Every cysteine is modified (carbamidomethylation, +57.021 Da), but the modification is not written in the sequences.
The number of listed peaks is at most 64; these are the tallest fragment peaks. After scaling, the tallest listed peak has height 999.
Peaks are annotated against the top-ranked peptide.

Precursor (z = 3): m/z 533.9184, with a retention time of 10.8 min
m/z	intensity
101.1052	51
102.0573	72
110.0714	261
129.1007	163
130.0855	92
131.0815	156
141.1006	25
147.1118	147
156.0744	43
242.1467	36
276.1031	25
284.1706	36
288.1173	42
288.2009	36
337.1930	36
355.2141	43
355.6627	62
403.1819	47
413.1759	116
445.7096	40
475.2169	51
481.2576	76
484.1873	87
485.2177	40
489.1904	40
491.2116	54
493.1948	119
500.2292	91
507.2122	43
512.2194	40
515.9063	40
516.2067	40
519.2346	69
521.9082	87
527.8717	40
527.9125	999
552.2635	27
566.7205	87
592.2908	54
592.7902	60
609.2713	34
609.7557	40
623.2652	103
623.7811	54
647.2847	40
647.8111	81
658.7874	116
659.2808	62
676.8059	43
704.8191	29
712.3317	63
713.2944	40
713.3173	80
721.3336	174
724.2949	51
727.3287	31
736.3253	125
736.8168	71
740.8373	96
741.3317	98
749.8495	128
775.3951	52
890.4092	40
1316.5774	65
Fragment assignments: 147.1118 [y1], 284.1706 [y2], 355.2141 [y3], 775.3951 [y6], 890.4092 [y7], 445.7096 [y7^2], 592.2908 [y9^2], 721.3336 [y11^2], 749.8495 [y12^2], 500.2292 [y12^3], 288.1173 [b3], 355.6627 [b6^2], 413.1759 [b7^2], 493.1948 [b8^2], 566.7205 [b9^2], 623.2652 [b10^2], 1316.5774 [b11], 658.7874 [b11^2], 727.3287 [b12^2], 129.1007 [y1-H2O], 130.0855 [y1-NH3], 647.8111 [y10-H2O^2], 712.3317 [y11-H2O^2], 740.8373 [y12-H2O^2], 741.3317 [y12-NH3^2], 484.1873 [b8-H2O^2], 131.0815 [a2], 527.9125 [precursor-H2O^3], 110.0714 [imm. H], 592.7902 [y9^2 13C]
Candidate: TGEERHDCFLAHK
Probability correct: 99%
Close rivals: nothing close
Elemental formula: C67H102N22O22S; Cleavages seen: 11 of 12; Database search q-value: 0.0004; Residues whose order the peaks leave open: R5-H6

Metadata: The enzyme used for digestion was trypsin. Acquired with HCD fragmentation.